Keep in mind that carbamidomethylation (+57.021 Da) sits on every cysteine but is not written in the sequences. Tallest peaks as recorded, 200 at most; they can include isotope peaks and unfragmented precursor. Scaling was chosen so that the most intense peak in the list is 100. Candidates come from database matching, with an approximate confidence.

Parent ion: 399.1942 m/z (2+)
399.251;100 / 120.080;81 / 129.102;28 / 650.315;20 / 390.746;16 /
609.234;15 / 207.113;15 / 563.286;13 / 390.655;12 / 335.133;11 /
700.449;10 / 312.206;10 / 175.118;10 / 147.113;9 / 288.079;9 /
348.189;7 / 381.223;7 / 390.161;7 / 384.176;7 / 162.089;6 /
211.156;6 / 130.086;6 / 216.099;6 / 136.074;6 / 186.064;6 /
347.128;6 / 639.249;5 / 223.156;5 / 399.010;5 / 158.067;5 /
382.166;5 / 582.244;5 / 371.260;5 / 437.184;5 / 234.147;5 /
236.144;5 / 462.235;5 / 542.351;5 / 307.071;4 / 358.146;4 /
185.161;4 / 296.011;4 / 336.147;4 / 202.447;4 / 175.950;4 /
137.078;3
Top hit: FSTNNSK
Confidence: confident
PTMs: none
Chemical formula: C33H52N10O13
Monoisotopic mass: 796.3715 Da
Matched intensity: 36%
Bond coverage: 6 of 6
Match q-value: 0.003
Organism: Mus musculus
Precursor neutral mass: 796.374 Da
Matched peaks: 120.080 imm(F); 129.102 y1-18; 130.086 y1-17; 147.113 y1; 207.113 a2; 234.147 y2; 348.189 y3; 462.235 y4; 563.286 y5; 650.315 y6

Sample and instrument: organism=Mus musculus. Proteins were subjected to digestion with trypsin. Note that the data were acquired on Orbitrap Fusion Lumos with HCD fragmentation.